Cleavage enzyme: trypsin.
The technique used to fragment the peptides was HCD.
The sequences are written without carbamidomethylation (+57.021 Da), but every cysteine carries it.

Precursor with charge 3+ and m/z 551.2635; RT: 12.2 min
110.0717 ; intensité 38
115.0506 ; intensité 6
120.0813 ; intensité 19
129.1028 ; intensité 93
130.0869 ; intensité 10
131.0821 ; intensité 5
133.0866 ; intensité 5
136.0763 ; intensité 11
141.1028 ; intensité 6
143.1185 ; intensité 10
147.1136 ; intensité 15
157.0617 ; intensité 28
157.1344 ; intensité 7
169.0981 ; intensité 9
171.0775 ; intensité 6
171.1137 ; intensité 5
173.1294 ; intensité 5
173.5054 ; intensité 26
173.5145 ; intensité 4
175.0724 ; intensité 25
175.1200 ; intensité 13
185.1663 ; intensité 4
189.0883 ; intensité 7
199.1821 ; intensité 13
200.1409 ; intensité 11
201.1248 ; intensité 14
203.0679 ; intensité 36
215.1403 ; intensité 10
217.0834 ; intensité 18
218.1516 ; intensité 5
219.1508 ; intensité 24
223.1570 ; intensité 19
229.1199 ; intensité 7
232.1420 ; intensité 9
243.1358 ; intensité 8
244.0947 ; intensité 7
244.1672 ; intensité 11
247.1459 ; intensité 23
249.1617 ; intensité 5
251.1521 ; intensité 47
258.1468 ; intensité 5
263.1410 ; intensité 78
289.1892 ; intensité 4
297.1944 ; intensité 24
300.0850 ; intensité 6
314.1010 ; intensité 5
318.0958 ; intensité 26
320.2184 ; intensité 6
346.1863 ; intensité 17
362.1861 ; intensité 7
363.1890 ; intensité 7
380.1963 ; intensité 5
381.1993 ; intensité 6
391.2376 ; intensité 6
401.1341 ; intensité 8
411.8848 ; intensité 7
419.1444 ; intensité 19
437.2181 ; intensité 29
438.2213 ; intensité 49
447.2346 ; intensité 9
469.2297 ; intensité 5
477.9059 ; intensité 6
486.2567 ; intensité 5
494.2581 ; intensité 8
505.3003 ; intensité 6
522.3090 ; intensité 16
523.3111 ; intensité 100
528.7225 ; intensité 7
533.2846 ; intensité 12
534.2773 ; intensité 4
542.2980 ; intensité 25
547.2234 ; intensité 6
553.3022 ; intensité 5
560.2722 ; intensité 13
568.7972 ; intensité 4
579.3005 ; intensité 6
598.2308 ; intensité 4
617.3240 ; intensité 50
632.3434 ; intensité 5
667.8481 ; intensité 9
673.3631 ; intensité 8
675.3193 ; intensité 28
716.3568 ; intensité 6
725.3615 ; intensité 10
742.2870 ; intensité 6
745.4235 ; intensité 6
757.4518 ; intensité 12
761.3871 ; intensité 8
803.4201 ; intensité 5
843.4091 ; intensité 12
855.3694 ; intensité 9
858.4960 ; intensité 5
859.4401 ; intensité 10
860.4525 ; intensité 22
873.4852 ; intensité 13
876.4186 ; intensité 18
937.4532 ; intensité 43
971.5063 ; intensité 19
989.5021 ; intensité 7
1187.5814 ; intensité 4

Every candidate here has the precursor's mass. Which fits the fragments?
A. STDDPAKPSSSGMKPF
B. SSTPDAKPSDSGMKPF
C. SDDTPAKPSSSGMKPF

C, SDDTPAKPSSSGMKPF. The matched b and y ions number 9 for A, 4 for B and 12 for C.

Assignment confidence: near certain
Ion assignments: 263.1410 is y2, 391.2376 is y3, 579.3005 is y5, 937.4532 is y9, 469.2297 is y9 2+, 568.7972 is y11 2+, 617.3240 is y12 2+, 667.8481 is y13 2+, 725.3615 is y14 2+, 203.0679 is b2, 318.0958 is b3, 419.1444 is b4, 716.3568 is y14-H2O 2+, 300.0850 is b3-H2O, 401.1341 is b4-H2O, 175.0724 is a2, 297.1944 is internal PAK, 547.2234 is internal PSSSGM, 120.0813 is imm F